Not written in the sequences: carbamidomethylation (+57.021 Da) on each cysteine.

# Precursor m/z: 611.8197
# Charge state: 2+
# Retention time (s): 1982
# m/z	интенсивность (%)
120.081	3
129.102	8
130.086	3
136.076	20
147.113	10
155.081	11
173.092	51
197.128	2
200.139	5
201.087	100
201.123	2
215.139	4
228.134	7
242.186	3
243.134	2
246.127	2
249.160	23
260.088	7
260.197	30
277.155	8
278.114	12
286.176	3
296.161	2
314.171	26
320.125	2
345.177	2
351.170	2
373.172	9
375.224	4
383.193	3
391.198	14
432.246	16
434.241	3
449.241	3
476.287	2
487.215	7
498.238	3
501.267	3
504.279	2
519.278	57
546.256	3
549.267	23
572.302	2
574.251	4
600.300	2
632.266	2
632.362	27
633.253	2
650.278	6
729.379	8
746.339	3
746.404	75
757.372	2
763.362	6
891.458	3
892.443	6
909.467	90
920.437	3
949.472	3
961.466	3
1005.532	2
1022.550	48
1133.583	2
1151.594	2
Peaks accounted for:
mz,ion
147.113,y1 +K
260.197,y2 +L
375.224,y3 +D
432.246,y4 +G
519.278,y5 +S
632.362,y6 +I
746.404,y7 +N
909.467,y8 +Y
1022.550,y9 +L
1151.594,y10 +E
201.087,b2 +AE
314.171,b3 +L
129.102,y1-H2O
130.086,y1-NH3
242.186,y2-H2O
501.267,y5-H2O
729.379,y7-NH3
891.458,y8-H2O
892.443,y8-NH3
1005.532,y9-NH3
1133.583,y10-H2O
296.161,b3-H2O
574.251,b5-NH3
173.092,a2
286.176,a3
200.139,int(NI-CO)
201.123,int(IS)
215.139,int(EL-CO)
228.134,int(NI)
243.134,int(EL)
249.160,int(LY-CO)
260.088,int(SGD)
277.155,int(LY)
278.114,int(YN)
373.172,int(ISGD)
391.198,int(LYN)
504.279,int(LYNI)
136.076,imm Y
Shortlist:
  AELYNISGDLK: near certain, 99%
Formula: C54H87N13O19
Precursor error: +0.6 ppm
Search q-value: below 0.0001
Protein's organism: Flavobacterium johnsoniae
Measured neutral mass: 1221.625 Da

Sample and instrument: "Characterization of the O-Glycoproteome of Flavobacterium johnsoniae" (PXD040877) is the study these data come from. The sample material stems from Flavobacterium johnsoniae UW101. Sample details: strain: UW101; extract: SDS-PAGE gel bands, trypsin digest. Enzymatic digestion was performed using trypsin. Spectra were acquired on Orbitrap Fusion Lumos.